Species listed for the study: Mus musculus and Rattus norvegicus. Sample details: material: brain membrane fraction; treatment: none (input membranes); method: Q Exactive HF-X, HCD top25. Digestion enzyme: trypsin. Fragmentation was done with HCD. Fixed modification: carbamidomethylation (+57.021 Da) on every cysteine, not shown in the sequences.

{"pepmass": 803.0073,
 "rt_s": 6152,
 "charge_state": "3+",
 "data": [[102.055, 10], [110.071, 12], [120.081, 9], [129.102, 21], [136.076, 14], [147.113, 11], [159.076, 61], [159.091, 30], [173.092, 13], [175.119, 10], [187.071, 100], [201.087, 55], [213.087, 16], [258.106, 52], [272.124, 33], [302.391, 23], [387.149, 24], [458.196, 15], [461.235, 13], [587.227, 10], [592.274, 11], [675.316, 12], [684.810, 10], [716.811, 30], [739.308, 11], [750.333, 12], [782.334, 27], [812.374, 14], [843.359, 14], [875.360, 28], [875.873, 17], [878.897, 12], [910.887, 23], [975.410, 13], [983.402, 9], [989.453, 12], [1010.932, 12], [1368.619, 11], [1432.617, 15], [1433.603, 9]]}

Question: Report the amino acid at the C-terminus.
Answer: K, that is, lysine.

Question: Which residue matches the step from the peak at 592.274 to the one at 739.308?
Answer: A difference of 147.034 is observed; it matches methionine (M) with oxidation, residue mass 147.035.

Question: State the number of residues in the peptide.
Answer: A total of 21 residues.

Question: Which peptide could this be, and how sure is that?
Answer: DAAEAEAWMGEQELHM(+15.99)MGQEK
Probability: 95%
Runners-up: DAAEAEAWMGEQELHMM(+15.99)GQEK (confidence 5%)
Positional isomers that this scan does not fully resolve.

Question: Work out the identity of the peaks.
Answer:
102.055	Imm-E
110.071	Imm-H
129.102	y1-H2O
147.113	y1
159.076	a2
159.091	Imm-W
173.092	internal AE-CO
187.071	b2
201.087	internal AE
258.106	b3
272.124	internal AAE
387.149	b4
458.196	internal AEAW
461.235	y4
587.227	b6
592.274	y5
675.316	y6-CH4SO
684.810	y12-CH4SO^2
716.811	y12^2
739.308	y6
750.333	y13-CH4SO^2
782.334	y13^2
812.374	y7-CH4SO
875.360	y14^2
875.873	y14^2 13C
878.897	y15-CH4SO^2
910.887	y15^2
989.453	y8
1010.932	y17^2
1368.619	y12-CH4SO
1432.617	y12
1433.603	y12 13C

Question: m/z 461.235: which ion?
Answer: Assignment for m/z 461.235: y4, i.e. the last 4 residues (GQEK), charge 1+.

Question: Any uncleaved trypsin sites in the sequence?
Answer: The peptide contains none.

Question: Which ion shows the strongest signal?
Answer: m/z 187.071 is identified as b2, representing the first 2 residues (DA), charge 1+.

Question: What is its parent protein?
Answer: Spectrin beta chain, non-erythrocytic 2 (Sptbn2, Q9QWN8, Rattus norvegicus), residues 1596 to 1616 (other genes whose proteins hold it: 1).